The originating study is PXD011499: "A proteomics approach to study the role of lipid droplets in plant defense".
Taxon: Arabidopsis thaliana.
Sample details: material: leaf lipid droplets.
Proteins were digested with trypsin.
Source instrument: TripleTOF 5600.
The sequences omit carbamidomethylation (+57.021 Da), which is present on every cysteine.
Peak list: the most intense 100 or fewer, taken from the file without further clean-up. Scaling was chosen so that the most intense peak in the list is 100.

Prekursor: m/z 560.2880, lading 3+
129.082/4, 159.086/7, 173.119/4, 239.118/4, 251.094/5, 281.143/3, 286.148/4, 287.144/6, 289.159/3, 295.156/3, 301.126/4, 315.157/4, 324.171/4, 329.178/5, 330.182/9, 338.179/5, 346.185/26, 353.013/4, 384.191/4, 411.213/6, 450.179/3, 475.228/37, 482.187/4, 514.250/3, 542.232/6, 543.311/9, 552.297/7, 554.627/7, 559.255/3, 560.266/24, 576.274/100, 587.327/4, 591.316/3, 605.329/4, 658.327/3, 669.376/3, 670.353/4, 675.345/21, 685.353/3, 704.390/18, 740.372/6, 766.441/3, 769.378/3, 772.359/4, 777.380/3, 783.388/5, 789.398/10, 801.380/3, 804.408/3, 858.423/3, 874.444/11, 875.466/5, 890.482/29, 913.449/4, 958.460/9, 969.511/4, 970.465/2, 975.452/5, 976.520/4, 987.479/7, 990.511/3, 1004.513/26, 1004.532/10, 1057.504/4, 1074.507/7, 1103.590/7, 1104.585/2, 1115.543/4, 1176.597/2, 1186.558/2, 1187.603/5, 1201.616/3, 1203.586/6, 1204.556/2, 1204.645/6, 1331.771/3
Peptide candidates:
  LSFKEVWNVTEGNR	high, 99%
Molecular formula: C75H115N21O23
Precursor error: -3.2 ppm
Backbone bonds with an ion: 10 of 13
Order not fixed by the main ion series: S2-K4, N13-R14
Labelled peaks:
  289.16 y2
  330.18 b3-H2O
  338.18 y6(2+)
  346.19 y3
  475.23 y4
  552.30 b9(2+)
  576.27 y5
  587.33 b5-H2O
  605.33 b5
  658.33 y6-NH3
  675.35 y6
  704.39 b6
  772.36 y7-NH3
  783.39 y13(2+)
  789.40 y7
  890.48 b7
  975.45 y8
  976.52 a8
  987.48 b8-NH3
  1004.51 b8
  1057.50 y9-NH3
  1103.59 b9
  1104.59 b9 isotope
  1186.56 y10-NH3
  1187.60 b10-NH3
  1203.59 y10
  1204.65 b10